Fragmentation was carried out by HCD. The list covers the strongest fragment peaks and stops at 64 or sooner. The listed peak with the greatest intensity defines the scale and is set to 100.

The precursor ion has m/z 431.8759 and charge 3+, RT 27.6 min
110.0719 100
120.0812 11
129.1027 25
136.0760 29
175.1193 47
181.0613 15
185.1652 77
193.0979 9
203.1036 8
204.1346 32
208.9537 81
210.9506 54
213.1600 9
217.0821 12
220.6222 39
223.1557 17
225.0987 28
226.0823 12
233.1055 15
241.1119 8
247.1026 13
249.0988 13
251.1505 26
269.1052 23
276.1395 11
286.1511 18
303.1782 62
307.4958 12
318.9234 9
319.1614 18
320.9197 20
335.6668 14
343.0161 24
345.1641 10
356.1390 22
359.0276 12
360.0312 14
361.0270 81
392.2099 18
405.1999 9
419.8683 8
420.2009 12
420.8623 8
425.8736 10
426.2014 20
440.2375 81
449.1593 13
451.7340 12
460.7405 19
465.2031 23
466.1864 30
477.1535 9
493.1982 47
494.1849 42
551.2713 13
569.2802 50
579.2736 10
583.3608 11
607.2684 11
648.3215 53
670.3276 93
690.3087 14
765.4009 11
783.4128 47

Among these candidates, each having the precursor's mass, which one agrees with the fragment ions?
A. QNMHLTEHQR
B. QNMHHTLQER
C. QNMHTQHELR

A
Looking at matched b and y ions, we get 10 for A, 4 for B and 4 for C.

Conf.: 0.99
Fragment ions: {"imm H": 110.0719, "y1": 175.1193, "y3 2+": 220.6222, "HL-CO internal": 223.1557, "b2-H2O": 225.0987, "b2-NH3": 226.0823, "MH-CO internal": 241.1119, "b4-H2O 2+": 247.1026, "HL internal": 251.1505, "MH internal": 269.1052, "y4-H2O 2+": 276.1395, "y2-NH3": 286.1511, "y2": 303.1782, "y7 3+": 307.4958, "y5 2+": 335.6668, "b3-H2O": 356.1390, "y6 2+": 392.2099, "parent-H2O 3+": 425.8736, "parent-NH3 3+": 426.2014, "y3": 440.2375, "y7-H2O 2+": 451.7340, "y7 2+": 460.7405, "b4-H2O": 493.1982, "b4-NH3": 494.1849, "y4-H2O": 551.2713, "y4": 569.2802, "b5-NH3": 607.2684, "y5": 670.3276, "y6-H2O": 765.4009, "y6": 783.4128}